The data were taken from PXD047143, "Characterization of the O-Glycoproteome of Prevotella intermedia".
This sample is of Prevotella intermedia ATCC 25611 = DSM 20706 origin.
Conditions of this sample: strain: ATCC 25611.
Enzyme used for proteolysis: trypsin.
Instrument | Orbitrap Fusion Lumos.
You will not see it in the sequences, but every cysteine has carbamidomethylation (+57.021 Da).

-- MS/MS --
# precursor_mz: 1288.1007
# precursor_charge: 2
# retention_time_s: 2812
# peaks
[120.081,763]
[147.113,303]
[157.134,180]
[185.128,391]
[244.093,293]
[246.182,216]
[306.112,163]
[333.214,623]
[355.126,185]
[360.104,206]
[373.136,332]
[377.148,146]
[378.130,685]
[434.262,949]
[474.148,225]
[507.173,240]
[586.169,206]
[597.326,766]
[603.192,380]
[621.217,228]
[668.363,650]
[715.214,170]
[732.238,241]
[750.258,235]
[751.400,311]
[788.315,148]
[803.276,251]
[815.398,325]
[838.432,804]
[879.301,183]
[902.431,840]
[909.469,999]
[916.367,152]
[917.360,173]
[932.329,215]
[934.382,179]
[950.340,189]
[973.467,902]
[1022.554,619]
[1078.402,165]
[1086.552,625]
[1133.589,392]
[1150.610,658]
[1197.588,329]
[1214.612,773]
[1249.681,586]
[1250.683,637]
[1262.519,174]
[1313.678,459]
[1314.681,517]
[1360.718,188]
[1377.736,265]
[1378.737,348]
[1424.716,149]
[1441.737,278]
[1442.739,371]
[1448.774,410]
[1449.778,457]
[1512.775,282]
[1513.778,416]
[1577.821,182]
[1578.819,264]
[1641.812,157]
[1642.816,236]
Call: LAFN(+0.98)DENEEAQVQLASM(+15.99)AYTSVK
How sure: fair
Next best: LAFNDEN(+0.98)EEAQVQLASM(+15.99)AYTSVK, speculative
Assignments for the first candidate:
147.113 y1
246.182 y2
333.214 y3
434.262 y4
597.326 y5
668.363 y6
815.398 y7
902.431 y8
973.467 y9
1086.552 y10
1214.612 y11
1313.678 y12
1441.737 y13
1512.775 y14
1641.812 y15
185.128 b2
934.382 b8
1262.519 b11
751.400 y7-64
838.432 y8-64
909.469 y9-64
1022.554 y10-64
1150.610 y11-64
1197.588 y11-17
1249.681 y12-64
1377.736 y13-64
1424.716 y13-17
1448.774 y14-64
1577.821 y15-64
788.315 b7-17
916.367 b8-18
917.360 b8-17
157.134 a2
244.093 internal-EN
306.112 internal-ASM(+15.99)
355.126 internal-ENE-18
360.104 internal-N(+0.98)DE
373.136 internal-ENE
377.148 internal-ASM(+15.99)A
378.130 internal-FN(+0.98)D
474.148 internal-N(+0.98)DEN
507.173 internal-FN(+0.98)DE
120.081 immonium F
1250.683 y12-64 iso1
1314.681 y12 iso1
1378.737 y13-64 iso1
1442.739 y13 iso1
1449.778 y14-64 iso1
1513.778 y14 iso1
1578.819 y15-64 iso1
1642.816 y15 iso1